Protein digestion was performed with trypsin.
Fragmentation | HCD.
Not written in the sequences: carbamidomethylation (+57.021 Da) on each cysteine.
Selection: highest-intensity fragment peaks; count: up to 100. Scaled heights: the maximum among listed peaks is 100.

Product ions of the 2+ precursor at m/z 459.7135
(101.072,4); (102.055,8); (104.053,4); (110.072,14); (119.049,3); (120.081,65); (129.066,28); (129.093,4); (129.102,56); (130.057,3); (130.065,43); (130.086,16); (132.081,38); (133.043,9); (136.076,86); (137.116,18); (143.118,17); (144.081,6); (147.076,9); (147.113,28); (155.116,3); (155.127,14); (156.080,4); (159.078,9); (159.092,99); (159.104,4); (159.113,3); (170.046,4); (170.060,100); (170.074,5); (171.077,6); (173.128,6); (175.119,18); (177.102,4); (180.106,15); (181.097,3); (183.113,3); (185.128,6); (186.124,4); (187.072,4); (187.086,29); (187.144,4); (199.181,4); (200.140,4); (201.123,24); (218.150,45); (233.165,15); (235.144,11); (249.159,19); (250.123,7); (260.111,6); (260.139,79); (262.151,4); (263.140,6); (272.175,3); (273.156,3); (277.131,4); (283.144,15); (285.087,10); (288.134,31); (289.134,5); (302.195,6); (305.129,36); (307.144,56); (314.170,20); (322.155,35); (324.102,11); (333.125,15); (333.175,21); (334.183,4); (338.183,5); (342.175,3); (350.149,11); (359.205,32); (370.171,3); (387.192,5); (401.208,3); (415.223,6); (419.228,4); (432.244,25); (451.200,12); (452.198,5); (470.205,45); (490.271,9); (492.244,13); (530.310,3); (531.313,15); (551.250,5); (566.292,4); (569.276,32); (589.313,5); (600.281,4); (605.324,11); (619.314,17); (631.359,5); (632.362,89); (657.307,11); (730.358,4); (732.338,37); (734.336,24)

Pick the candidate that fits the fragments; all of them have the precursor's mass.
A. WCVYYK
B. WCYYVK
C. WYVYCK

Answer: C
Matched b and y ions: 2 for A, 2 for B and 6 for C.

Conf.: 99%
Annotated peaks:
m/z 129.102: y1-H2O
m/z 130.086: y1-NH3
m/z 133.043: imm. C(cam)
m/z 136.076: imm. Y
m/z 147.113: y1
m/z 159.092: imm. W
m/z 289.134: y2-H2O
m/z 307.144: y2
m/z 322.155: a2
m/z 350.149: b2
m/z 451.200: parent-NH3++
m/z 452.198: y3-H2O
m/z 470.205: y3
m/z 569.276: y4
m/z 732.338: y5